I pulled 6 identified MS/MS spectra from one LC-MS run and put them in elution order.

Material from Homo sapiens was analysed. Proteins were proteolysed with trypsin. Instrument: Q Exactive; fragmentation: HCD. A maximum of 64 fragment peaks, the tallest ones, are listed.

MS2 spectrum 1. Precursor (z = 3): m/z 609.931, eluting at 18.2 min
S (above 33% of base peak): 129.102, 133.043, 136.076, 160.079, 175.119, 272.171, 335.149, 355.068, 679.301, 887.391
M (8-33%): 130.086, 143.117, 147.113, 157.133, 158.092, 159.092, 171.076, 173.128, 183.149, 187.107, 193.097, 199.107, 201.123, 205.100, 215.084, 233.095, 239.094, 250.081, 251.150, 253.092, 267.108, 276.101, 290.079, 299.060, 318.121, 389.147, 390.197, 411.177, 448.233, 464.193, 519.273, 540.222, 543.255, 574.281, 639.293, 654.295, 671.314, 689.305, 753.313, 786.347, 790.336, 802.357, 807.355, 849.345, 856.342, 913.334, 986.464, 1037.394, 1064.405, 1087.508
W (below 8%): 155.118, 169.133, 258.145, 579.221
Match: LHC(+57.02)EVYLC(+57.02)DTM(+15.99)NEK (secure)
Mods: carbamidomethylation on C3, carbamidomethylation on C8 and oxidation on M11 | Formula: C75H118N20O27S3 | Backbone bonds with an ion: 9 of 13 | Protein match: Uromodulin (UMOD, P07911) | Taxon: Homo sapiens | Neutral mass: 1826.771 Da
Annotation: 136.08 is imm Y, 129.10 is y1-H2O, 133.04 is imm C(cam), 639.29 is b5, 251.15 is b2, 147.11 is y1, 540.22 is b4, 849.35 is y13-NH3++, 802.36 is b6, 689.31 is y6-CH4SO, 574.28 is y5-CH4SO, 389.15 is internal-C(+57.02)EV, 130.09 is y1-NH3, 411.18 is b3, 390.20 is y3, 753.31 is y6, 913.33 is y7, 258.15 is y2-H2O

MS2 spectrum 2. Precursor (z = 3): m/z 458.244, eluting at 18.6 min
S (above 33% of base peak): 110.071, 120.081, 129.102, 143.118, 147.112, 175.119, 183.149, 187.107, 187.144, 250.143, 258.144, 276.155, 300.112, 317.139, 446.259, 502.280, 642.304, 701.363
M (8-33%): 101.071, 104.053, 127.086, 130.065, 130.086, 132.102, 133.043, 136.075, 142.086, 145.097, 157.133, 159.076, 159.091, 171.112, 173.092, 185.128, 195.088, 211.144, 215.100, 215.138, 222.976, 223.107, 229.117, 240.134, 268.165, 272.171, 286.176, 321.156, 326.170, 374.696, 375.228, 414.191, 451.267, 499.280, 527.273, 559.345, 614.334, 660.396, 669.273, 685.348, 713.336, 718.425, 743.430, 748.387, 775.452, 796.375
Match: C(+57.02)RPIN(+0.98)ATLAVEK (secure)
Mods: carbamidomethylation on C1 and deamidation on N5 | Formula: C58H101N17O19S | Backbone bonds with an ion: 10 of 11 | Neutral mass: 1371.710 Da
Annotation: 129.10 is y1-H2O, 258.14 is y2-H2O, 446.26 is y4, 317.14 is b2, 642.30 is b5, 147.11 is y1, 300.11 is b2-NH3, 276.16 is y2, 499.28 is a4, 527.27 is b4, 130.09 is y1-NH3, 286.18 is internal-ATL, 713.34 is b6, 375.23 is y3, 159.08 is b2++, 559.35 is y5, 660.40 is y6, 326.17 is internal-PIN(+0.98), 414.19 is b3, 133.04 is a1, 685.35 is a6, 796.38 is b7-H2O, 268.17 is internal-ATL-H2O

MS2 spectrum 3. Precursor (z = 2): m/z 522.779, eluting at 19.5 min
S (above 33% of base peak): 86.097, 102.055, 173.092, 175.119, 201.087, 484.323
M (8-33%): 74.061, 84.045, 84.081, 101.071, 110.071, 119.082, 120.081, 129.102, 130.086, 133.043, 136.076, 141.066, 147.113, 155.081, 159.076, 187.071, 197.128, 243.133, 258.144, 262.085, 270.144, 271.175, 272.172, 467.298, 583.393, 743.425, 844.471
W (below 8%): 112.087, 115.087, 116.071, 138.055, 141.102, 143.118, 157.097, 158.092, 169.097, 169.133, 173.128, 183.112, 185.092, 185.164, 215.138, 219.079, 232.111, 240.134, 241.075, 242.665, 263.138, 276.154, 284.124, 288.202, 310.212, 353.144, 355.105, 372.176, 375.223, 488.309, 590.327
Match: AETC(+57.02)VPVLR (secure)
Mods: carbamidomethylation on C4 | Formula: C44H77N13O14S | Backbone bonds with an ion: 6 of 8 | Protein match: Uromodulin (UMOD, P07911) | Taxon: Homo sapiens | Neutral mass: 1043.543 Da
Annotation: 484.32 is y4, 86.10 is imm L/I, 173.09 is a2, 175.12 is y1, 201.09 is b2, 102.06 is imm E, 583.39 is y5, 844.47 is y7, 84.05 is imm E-H2O, 262.09 is internal-TC(+57.02), 743.43 is y6, 197.13 is internal-VP, 133.04 is imm C(cam), 74.06 is imm T, 467.30 is y4-NH3, 271.18 is y2-NH3, 169.13 is internal-VP-CO, 288.20 is y2, 242.67 is y4++, 112.09 is imm R-NH3, 284.12 is b3-H2O, 310.21 is internal-PVL, 158.09 is y1-NH3

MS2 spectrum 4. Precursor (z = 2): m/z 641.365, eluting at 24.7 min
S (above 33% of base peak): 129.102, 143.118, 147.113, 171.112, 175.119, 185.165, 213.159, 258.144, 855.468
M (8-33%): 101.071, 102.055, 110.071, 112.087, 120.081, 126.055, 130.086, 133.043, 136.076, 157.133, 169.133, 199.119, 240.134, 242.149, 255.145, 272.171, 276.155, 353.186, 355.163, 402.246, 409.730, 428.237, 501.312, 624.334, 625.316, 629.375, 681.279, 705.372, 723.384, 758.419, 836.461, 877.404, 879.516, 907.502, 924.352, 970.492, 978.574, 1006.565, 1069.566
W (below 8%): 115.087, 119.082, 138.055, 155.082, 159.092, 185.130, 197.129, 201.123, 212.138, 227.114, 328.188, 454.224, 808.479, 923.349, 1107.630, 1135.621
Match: VLVDPEQVVQR (secure)
Mods: none | Formula: C56H96N16O18 | Backbone bonds with an ion: 8 of 10 | Protein match: Interleukin-18-binding protein (IL18BP, O95998) | Taxon: Homo sapiens | Neutral mass: 1280.715 Da
Annotation: 185.17 is a2, 855.47 is y7, 213.16 is b2, 175.12 is y1, 428.24 is y7++, 970.49 is y8, 629.38 is y5, 102.06 is imm E, 112.09 is imm R-NH3, 1069.57 is y9, 355.16 is internal-PEQ, 758.42 is y6, 501.31 is y4, 402.25 is y3, 101.07 is imm Q, 328.19 is internal-LVD

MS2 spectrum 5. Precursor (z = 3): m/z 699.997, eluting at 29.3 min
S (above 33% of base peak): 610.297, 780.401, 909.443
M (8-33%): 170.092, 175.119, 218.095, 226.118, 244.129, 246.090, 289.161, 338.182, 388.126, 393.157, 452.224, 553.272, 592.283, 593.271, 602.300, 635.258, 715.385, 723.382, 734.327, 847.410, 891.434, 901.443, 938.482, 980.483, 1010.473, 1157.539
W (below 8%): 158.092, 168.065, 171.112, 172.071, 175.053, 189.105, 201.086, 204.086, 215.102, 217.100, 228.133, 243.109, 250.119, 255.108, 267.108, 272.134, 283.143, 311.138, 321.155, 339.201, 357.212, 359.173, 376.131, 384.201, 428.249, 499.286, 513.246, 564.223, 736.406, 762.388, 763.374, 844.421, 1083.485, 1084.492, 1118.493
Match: DKLAACLEGNCAEGLGTNYR (secure)
Mods: none | Formula: C86H140N26O31S2 | Backbone bonds with an ion: 18 of 19 | Protein match: Prothrombin (F2, P00734) | Taxon: Homo sapiens | Neutral mass: 2096.969 Da
Annotation: 610.30 is y5, 780.40 is y7, 909.44 is y8, 175.12 is y1, 723.38 is y6, 553.27 is y4, 246.09 is internal-AAC, 980.48 is y9, 592.28 is y5-H2O, 452.22 is y3, 715.39 is b7, 593.27 is y5-NH3, 891.43 is y8-H2O, 226.12 is b2-H2O, 602.30 is b6, 901.44 is b9, 338.18 is y2, 244.13 is b2, 321.16 is y2-NH3, 428.25 is b4, 357.21 is b3, 844.42 is b8, 499.29 is b5, 172.07 is internal-GN, 339.20 is b3-H2O, 158.09 is y1-NH3, 763.37 is y7-NH3, 1118.49 is b11, 189.11 is internal-CL-CO, 762.39 is y7-H2O, 201.09 is internal-AE, 171.11 is internal-GL, 359.17 is internal-LAAC, 217.10 is internal-CL, 1084.49 is y10 isotope, 175.05 is internal-AC, 1083.49 is y10, 228.13 is internal-GLG

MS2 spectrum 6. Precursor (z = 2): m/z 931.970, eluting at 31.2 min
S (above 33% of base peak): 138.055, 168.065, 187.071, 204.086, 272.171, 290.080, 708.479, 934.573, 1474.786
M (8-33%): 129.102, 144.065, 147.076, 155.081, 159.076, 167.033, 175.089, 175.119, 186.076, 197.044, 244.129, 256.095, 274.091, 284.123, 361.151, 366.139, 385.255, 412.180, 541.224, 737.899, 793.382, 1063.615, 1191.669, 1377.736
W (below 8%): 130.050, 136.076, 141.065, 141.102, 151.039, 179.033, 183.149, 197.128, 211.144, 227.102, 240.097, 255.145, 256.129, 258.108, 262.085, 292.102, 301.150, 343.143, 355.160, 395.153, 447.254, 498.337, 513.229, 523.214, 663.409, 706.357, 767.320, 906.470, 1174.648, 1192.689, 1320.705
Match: EC(+57.02)VPGEQEPEPILIPR (secure)
Mods: carbamidomethylation on C2 | Formula: C81H131N21O27S | Backbone bonds with an ion: 12 of 15 | Protein match: Protein AMBP (AMBP, P02760) | Taxon: Homo sapiens | Neutral mass: 1861.925 Da
Annotation: 934.57 is y8, 1474.79 is y13, 290.08 is b2, 272.17 is y2, 708.48 is y6, 284.12 is internal-PGE, 541.22 is internal-PGEQE, 1063.62 is y9, 412.18 is internal-PGEQ, 175.12 is y1, 385.26 is y3, 1191.67 is y10, 737.90 is y13++, 1377.74 is y12, 361.15 is a3, 498.34 is y4, 1174.65 is y10-NH3, 255.15 is y2-NH3, 355.16 is internal-QEP, 1320.71 is y11, 262.09 is a2, 663.41 is internal-PEPILI